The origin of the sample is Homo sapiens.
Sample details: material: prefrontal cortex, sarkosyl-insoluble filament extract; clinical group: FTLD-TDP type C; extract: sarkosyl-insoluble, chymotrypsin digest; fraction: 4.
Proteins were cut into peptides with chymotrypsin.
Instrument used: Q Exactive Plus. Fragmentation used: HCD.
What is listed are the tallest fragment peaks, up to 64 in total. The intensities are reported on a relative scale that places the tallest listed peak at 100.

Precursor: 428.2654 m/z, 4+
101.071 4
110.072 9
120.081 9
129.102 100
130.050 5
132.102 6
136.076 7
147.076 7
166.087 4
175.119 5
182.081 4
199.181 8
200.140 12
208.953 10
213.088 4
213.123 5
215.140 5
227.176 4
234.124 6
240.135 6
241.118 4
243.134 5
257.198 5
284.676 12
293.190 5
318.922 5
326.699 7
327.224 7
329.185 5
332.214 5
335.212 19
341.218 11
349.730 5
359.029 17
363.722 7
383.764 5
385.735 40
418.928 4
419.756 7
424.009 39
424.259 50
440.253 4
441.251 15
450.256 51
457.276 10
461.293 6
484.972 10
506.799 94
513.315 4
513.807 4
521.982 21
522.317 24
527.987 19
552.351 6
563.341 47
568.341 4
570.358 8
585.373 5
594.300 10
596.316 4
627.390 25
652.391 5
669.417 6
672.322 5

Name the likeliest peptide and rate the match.
KEAKKIIETPGIRAR, probability 0.99

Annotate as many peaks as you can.
506.799 -> y9 2+ | 450.256 -> y8 2+ | 424.259 -> p-NH3 4+ iso1 | 563.341 -> y10 2+ | 385.735 -> y7 2+ | 424.009 -> p-NH3 4+ | 627.390 -> y11 2+ | 527.987 -> y14 3+ | 335.212 -> y6 2+ | 441.251 -> y8-H2O 2+ | 284.676 -> b5-NH3 2+ | 200.140 -> internal AK | 341.218 -> b6-NH3 2+ | 457.276 -> b4 | 484.972 -> y13 3+ | 199.181 -> internal II-CO | 326.699 -> y6-NH3 2+ | 669.417 -> y6 | 461.293 -> y12 3+ | 240.135 -> b2-H2O | 293.190 -> b5 2+ | 652.391 -> y6-NH3 | 243.134 -> internal IE | 215.140 -> internal IE-CO | 329.185 -> b3 | 175.119 -> y1 | 349.730 -> b6 2+ | 585.373 -> b5 | 257.198 -> internal KK | 241.118 -> b2-NH3 | 568.341 -> b5-NH3 | 227.176 -> internal II | 440.253 -> b4-NH3

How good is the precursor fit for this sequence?
The calculated m/z is 428.2651, so the error is +0.8 ppm.

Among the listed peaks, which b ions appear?
b3, b4, b5 and b6.

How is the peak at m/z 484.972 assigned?
m/z 484.972 is assigned as y13 3+, that is, the last 13 residues (AKKIIETPGIRAR), charge 3+.

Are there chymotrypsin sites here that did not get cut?
None were missed.